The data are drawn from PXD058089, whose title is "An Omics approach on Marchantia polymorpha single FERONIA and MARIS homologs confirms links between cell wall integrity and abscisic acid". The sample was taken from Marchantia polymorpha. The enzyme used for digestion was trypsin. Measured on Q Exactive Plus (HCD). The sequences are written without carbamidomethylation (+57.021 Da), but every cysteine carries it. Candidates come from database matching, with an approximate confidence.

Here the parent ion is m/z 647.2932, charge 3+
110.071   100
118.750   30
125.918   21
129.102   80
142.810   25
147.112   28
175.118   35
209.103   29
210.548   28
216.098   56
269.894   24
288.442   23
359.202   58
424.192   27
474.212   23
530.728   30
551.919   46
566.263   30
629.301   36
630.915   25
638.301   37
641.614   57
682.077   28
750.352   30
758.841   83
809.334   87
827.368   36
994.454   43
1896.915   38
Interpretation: SQAHGATAGVNHGDYDSPR [fairly high, 90%]
Modified residues: none
Elemental formula: C79H118N28O30
Precursor error: +0.5 ppm
Share of listed intensity explained: 56%
Bond coverage: 8 of 18
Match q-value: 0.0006
Measured neutral mass: 1938.858 Da
Labelled peaks: 110.071 = imm. H; 175.118 = y1; 209.103 = AH internal; 216.098 = b2; 359.202 = y3; 424.192 = b4; 530.728 = y9²⁺; 566.263 = b12²⁺; 641.614 = precursor-NH3³⁺; 758.841 = y15²⁺; 809.334 = y7; 827.368 = y16²⁺; 994.454 = b11